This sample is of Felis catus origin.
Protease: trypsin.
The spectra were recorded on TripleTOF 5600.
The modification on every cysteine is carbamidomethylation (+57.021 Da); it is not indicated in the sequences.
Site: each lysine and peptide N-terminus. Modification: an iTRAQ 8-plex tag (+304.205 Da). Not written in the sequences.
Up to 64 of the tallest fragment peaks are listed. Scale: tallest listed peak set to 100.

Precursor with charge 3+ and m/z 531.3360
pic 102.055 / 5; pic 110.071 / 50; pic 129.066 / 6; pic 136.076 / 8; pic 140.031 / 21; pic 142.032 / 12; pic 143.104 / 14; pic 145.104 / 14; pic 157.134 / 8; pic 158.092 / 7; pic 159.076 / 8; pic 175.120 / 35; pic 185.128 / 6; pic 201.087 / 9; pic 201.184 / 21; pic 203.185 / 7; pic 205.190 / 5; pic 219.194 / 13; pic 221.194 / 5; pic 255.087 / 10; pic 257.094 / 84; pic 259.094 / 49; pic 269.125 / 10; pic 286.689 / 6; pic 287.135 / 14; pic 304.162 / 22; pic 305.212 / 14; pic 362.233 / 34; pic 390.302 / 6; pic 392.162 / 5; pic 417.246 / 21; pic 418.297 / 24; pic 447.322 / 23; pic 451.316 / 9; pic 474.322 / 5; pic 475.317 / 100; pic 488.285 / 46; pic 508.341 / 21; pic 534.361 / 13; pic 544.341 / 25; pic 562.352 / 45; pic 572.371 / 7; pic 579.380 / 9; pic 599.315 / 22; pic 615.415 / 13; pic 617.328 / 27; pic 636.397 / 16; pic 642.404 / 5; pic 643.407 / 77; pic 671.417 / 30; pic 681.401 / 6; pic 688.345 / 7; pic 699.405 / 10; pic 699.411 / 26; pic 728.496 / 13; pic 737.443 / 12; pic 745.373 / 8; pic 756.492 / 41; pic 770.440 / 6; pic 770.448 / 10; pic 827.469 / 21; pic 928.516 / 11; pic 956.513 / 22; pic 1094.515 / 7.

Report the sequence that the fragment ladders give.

With m/z 531.3360 and charge 3+, the precursor has a neutral mass of 1590.986 Da.

The y ions, taken from the C-terminus, build up from water plus a proton (19.018):
y1 451.316: +432.298 = K(+304.21)
y2 508.341: +57.025 = G
y3 579.380: +71.039 = A
y4 636.397: +57.017 = G
y5 737.443: +101.046 = T
Last y ion to MH+: 854.55 = a gap (residues unknown)

b ions, from the N-terminus, starting at a proton (1.007):
b1 362.233: +361.226 = G with the terminal +304.21
b2 475.317: +113.084 = L/I
b3 572.371: +97.054 = P
b4 643.407: +71.036 = A
b5 756.492: +113.085 = L/I

From b 756.492, y 737.443 and the neutral mass: 99.07 = V

Calculated mass 1590.992 Da; matched peptide GLPALVTGAGK. The masses do not tell L from I, so that choice is not read from the ladders.

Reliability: very strong
Ions assigned: y1 at 451.316, y2 at 508.341, y3 at 579.380, y4 at 636.397, y5 at 737.443, b1 at 362.233, b2 at 475.317, b3 at 572.371, b4 at 643.407, b5 at 756.492, y3-NH3 at 562.352, a2 at 447.322, a4 at 615.415, a5 at 728.496, internal TGAG at 287.135, cleaved tag at 305.212